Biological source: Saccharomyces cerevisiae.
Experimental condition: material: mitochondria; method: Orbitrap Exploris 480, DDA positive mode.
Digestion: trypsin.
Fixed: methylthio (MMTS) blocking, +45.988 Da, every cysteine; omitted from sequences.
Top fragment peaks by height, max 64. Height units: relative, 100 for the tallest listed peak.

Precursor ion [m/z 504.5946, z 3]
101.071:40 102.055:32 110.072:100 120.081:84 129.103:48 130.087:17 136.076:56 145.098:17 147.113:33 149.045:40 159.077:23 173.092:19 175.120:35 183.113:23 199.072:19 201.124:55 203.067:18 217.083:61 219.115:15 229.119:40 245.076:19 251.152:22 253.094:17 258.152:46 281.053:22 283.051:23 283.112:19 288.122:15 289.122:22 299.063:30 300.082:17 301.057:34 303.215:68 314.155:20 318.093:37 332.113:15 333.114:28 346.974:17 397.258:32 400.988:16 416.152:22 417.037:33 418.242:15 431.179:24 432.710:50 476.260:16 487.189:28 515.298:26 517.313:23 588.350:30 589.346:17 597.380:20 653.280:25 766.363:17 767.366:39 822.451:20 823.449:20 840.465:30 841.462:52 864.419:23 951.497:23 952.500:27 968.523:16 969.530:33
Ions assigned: imm. Q (101.071), imm. H (110.072), y1-H2O (129.103), y1-NH3 (130.087), y1 (147.113), a2 (201.124), b2 (229.119), int(DSD-H2O) (300.082), int(DSD) (318.093), y3 (397.258), b4 (431.179), y5 (597.380), y7-H2O (822.451), y7-H2O iso1 (823.449), y7 (840.465), y8-NH3 (951.497), y8-NH3 iso1 (952.500), y8 (968.523)
Interpretation: LDSDIQDQSIHLK [99%]
PTMs: none | Formula: C64H106N18O24 | Precursor mass error: -0.5 ppm | Cleavages seen: 7 of 12 | Protein match: Exocyst complex component SEC5 (SEC5, P89102) | Organism: Saccharomyces cerevisiae | Neutral mass: 1510.762 Da | Order not fixed by the main ion series: L1-D2, S3-D4, D7-Q8, S9-I10, H11-L12